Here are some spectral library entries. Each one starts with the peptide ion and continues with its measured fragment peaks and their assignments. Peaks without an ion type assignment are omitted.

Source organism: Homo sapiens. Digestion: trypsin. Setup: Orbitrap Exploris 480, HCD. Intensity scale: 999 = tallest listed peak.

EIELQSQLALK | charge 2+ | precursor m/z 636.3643
129.1026 (79) y1-H2O+
130.0863 (87) y1-NH3+
147.1127 (230) y1+
215.1388 (999) a2+
216.0974 (66) internal QS
225.1229 (320) b2-H2O+
242.1505 (78) internal LQ
243.1332 (310) b2+
260.1973 (100) y2+
329.1809 (74) internal LQS
331.2352 (153) y3+
354.1652 (210) b3-H2O+
372.1773 (109) b3+
400.2183 (73) internal SQLA
444.3211 (99) y4+
572.3755 (50) y5+
659.4087 (459) y6+
769.4549 (51) y7-H2O+
770.4412 (198) y7-NH3+
787.4663 (316) y7+
900.5500 (232) y8+
1012.5692 (50) y9-NH3+
1029.5914 (258) y9+
Conf.: 0.99

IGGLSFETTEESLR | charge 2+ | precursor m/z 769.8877
120.0807 (60) Imm-F
143.1175 (118) a2+
171.1127 (171) b2+
173.1281 (31) internal LS-CO
175.1184 (117) y1+
183.1137 (45) internal LS-H2O
200.1392 (57) a3+
201.1246 (45) internal LS
207.1126 (88) internal SF-CO
228.1340 (653) b3+
235.1076 (49) internal SF
258.1450 (55) internal GLS
313.2231 (311) a4+
315.1665 (110) internal GGLS
341.2176 (40) b4+
375.2335 (98) y3+
400.2569 (33) a5+
410.2425 (35) b5-H2O+
428.2523 (31) b5+
504.2776 (86) y4+
633.3195 (78) y5+
734.3689 (185) y6+
835.4139 (481) y7+
946.4448 (89) y8-H2O+
964.4581 (569) y8+
1111.5269 (583) y9+
1180.5464 (104) y10-H2O+
1181.5353 (31) y10-NH3+
1198.5577 (999) y10+
1311.6299 (39) y11+
1368.6578 (86) y12+
1425.6831 (203) y13+
Conf.: 0.99

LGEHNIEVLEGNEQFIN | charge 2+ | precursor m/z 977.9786
120.0809 (592) Imm-F
133.0611 (326) y1+
172.0714 (107) internal GN
233.1647 (272) internal FI-CO
244.0922 (117) internal NE
246.1449 (230) y2+
261.1606 (178) internal FI
276.1339 (168) internal QF
301.1149 (181) internal EGN
503.2722 (119) b9++
567.7943 (183) b10++
596.3043 (162) b11++
653.3194 (170) b12++
717.8503 (525) b13++
773.3642 (151) b14-NH3++
781.8762 (233) b14++
793.3852 (640) b7+
855.4119 (211) b15++
892.4531 (999) b8+
1005.5319 (704) b9+
1134.5792 (688) b10+
1191.5939 (184) b11+
1305.6342 (215) b12+
1434.6801 (253) b13+
1562.7479 (243) b14+
Conf.: 0.99